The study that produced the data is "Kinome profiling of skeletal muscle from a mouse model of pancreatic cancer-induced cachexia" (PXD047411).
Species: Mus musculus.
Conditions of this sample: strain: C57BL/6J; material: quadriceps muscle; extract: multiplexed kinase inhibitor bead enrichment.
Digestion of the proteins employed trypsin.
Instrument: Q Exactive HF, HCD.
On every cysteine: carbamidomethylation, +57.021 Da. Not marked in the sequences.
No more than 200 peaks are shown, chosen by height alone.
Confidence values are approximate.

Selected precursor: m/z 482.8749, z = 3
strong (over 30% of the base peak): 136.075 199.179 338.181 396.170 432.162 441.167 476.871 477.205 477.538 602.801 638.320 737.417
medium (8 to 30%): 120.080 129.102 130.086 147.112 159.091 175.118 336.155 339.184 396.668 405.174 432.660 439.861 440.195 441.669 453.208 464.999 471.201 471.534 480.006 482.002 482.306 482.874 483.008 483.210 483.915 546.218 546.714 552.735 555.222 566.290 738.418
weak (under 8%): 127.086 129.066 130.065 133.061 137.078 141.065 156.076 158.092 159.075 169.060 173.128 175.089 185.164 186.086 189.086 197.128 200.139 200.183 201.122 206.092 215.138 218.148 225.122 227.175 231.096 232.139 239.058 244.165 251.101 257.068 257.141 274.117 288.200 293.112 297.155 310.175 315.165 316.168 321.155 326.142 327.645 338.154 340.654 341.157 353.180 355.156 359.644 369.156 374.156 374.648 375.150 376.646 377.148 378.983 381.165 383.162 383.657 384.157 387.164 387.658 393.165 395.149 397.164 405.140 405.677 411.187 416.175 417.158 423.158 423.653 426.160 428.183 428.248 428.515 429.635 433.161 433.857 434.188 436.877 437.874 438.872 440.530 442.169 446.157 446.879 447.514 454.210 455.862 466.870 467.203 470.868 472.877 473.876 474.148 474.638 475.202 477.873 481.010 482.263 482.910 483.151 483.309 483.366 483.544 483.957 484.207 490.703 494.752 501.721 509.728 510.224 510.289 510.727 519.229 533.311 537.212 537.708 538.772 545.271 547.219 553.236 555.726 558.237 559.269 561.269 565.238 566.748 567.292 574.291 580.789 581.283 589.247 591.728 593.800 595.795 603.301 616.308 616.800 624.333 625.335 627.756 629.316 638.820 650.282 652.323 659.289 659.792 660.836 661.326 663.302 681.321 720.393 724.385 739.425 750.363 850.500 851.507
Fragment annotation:
* 338.181 = y2
* 476.871 = precursor-H2O^3
* 136.075 = immonium Y
* 477.205 = precursor-H2O^3 isotope
* 477.538 = precursor-H2O^3 2nd isotope
* 175.118 = y1
* 439.861 = y11^3
* 482.874 = precursor^3
* 440.195 = y11^3 isotope
* 566.290 = y4
* 453.208 = y3
* 339.184 = y2 isotope
* 440.530 = y11^3 2nd isotope
* 567.292 = y4 isotope
* 659.289 = y11^2
* 477.873 = precursor-H2O^3 3rd isotope
* 659.792 = y11^2 isotope
* 321.155 = y2-NH3
* 158.092 = y1-NH3
* 454.210 = y3 isotope
* 650.282 = y11-H2O^2
* 137.078 = immonium Y isotope
* 558.237 = y9-NH3^2
* 509.728 = y8^2
* 566.748 = y9^2
* 159.075 = a2
* 169.060 = b2-H2O
Sequence: EGQNLVSDIDYR + a calcium ion in place of two protons (+37.947 Da) (site open)
P(correct): 0.90
Source protein: Nebulin (Neb, A0A571BF58)
Organism: Mus musculus
Precursor neutral mass: 1445.603 Da